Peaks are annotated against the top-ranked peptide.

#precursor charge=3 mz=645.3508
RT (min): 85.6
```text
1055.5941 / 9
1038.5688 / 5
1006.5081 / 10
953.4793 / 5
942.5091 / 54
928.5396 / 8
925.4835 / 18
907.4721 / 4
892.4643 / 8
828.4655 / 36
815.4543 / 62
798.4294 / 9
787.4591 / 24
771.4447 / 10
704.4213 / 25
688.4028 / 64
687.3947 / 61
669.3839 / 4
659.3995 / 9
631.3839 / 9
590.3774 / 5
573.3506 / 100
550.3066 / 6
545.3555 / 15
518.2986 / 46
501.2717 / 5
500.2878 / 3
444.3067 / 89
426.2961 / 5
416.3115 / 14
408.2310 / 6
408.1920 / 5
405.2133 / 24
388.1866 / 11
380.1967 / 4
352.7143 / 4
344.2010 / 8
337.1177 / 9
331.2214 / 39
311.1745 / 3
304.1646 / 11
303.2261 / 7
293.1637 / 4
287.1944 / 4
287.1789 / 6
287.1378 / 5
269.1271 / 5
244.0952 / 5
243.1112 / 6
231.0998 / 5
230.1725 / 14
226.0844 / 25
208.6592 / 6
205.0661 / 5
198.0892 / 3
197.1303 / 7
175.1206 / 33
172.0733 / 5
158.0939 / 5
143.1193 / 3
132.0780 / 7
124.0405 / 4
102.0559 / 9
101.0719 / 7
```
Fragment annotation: y1 +R at 175.12 | y2 +E at 304.16 | y3 +T at 405.21 | y4 +L at 518.30 | y5 +I at 631.38 | y6 +G at 688.40 | y8 +GM(ox) at 892.46 | y9 +N at 1006.51 | b1 +(tmt)-T at 331.22 | b2 +I at 444.31 | b3 +E at 573.35 | b4 +N at 687.39 | b5 +Q at 815.45 | b6 +L at 928.54 | y1-NH3 at 158.09 | y2-NH3 at 287.14 | y3-NH3 at 388.19 | y4-H2O at 500.29 | y4-NH3 at 501.27 | y7-CH4SO at 771.44 | y8-CH4SO at 828.47 | y9-CH4SO at 942.51 | y10-CH4SO at 1055.59 | b2-H2O at 426.30 | b4-H2O at 669.38 | b5-NH3 at 798.43 | a1 at 303.23 | a2 at 416.31 | a3 at 545.36 | a4 at 659.40 | a5 at 787.46 | int(NG) at 172.07 | int(GM(ox)) at 205.07 | int(EN-H2O) at 226.08 | int(TE) at 231.10 | int(NQ) at 243.11 | int(EN) at 244.10 | immonium Q at 101.07 | immonium E at 102.06 | intact tag at 230.17
ID: (tmt)-TIENQLNGM(ox)GILTER (secure, 99%)
Modified residues: a TMT 6/10/11-plex tag on the N-terminus and oxidation on M9
Calculated monoisotopic mass: 1933.0142 Da
Cleavages seen: 13 of 14
Source protein: Ig domain protein group 2 domain protein (Dhaf_4476, B8FWI0)
Residues: 364-378
Neutral mass: 1933.031 Da

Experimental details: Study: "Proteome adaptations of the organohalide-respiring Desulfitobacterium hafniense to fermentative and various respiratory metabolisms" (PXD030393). The sample is from Desulfitobacterium hafniense DCB-2. Recorded for this sample: strain: DCB-2; material: cells; extract: OFF-Gel peptide fraction; fraction: 02. The digest was prepared with trypsin. Data were collected with HCD fragmentation on Orbitrap Fusion Lumos.